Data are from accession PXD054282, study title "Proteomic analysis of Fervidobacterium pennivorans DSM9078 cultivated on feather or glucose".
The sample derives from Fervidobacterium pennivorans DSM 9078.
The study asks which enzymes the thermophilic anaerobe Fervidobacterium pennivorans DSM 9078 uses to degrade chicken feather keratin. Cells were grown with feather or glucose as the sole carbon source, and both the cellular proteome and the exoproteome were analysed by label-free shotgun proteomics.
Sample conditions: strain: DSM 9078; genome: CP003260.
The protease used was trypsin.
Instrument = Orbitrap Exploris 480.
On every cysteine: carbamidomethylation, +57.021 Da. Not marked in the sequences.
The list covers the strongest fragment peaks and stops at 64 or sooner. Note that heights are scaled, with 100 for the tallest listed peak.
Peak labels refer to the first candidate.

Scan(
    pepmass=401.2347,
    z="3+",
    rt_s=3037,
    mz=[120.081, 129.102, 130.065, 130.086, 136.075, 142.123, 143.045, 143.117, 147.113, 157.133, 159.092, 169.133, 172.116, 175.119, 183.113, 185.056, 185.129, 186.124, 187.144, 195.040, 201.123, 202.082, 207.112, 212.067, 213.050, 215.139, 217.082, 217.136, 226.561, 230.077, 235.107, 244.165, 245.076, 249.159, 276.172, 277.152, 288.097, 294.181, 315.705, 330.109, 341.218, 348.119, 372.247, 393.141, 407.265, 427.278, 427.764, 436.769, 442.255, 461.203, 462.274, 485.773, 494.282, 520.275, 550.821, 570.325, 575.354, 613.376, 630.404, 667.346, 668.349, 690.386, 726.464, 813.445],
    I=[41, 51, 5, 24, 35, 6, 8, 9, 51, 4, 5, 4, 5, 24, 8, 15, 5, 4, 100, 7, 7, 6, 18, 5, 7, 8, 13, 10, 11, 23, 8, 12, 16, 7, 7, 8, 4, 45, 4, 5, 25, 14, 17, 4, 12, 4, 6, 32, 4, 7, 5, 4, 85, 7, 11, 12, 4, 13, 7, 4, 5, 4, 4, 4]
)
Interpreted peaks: 175.119 (y1), 630.404 (y5), 315.705 (y5(2+)), 372.247 (y6(2+)), 436.769 (y7(2+)), 494.282 (y8(2+)), 550.821 (y9(2+)), 215.139 (b2), 427.278 (y3-NH3), 613.376 (y5-NH3), 726.464 (y6-NH3), 427.764 (y7-H2O(2+)), 485.773 (y8-NH3(2+)), 187.144 (a2)
Possible peptides:
* TIDELSVLRR | 0.99
PTMs: none
Molecular formula: C51H92N16O17
Mass error: -0.3 ppm
Intensity explained: 34%